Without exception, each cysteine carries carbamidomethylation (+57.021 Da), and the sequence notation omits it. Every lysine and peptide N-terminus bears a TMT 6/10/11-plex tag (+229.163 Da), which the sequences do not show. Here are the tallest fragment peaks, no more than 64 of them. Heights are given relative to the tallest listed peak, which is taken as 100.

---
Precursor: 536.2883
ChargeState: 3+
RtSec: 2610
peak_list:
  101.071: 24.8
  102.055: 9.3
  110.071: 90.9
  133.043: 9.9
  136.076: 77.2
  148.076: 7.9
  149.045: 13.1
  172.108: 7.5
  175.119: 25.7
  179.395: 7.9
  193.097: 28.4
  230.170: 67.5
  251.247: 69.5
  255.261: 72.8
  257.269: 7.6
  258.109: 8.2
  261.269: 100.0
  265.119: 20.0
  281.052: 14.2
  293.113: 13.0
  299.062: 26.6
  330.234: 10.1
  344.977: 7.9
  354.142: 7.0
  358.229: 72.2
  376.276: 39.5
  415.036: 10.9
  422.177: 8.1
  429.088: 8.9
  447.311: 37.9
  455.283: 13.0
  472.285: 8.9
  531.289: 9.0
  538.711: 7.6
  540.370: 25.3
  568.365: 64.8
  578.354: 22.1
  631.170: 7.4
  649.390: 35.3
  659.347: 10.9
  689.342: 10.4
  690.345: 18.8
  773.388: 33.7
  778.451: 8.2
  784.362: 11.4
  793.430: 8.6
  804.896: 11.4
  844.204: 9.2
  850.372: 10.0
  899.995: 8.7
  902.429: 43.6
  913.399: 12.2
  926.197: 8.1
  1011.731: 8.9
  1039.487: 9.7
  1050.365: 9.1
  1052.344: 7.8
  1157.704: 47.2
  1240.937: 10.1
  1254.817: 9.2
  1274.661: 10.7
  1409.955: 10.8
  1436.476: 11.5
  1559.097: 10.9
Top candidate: QPLHENQELNR (99%)
Modified residues: only the fixed ones
Share of listed intensity explained: 35%
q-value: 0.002
Residues whose order the peaks leave open: E8-N10
Matched peaks: y1 = 175.119, y4 = 531.289, y5 = 659.347, y6 = 773.388, y7 = 902.429, y8 = 1039.487, b1 = 358.229, b2 = 455.283, b3 = 568.365, a1 = 330.234, a3 = 540.370, immonium Q = 101.071, immonium E = 102.055, immonium H = 110.071, cleaved tag = 230.170

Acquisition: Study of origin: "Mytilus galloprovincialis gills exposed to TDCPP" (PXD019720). The sample was prepared from Mytilus galloprovincialis. Experimental condition: run type: fraction series; material: gills; mixed conditions: control, solvent control (acetone) and TDCPP 10 µg/L at 7 and 28 days; extract: high pH reversed-phase peptide fraction; fraction: fraction 2. Protein cleavage by trypsin. Which instrument? LTQ Orbitrap Elite.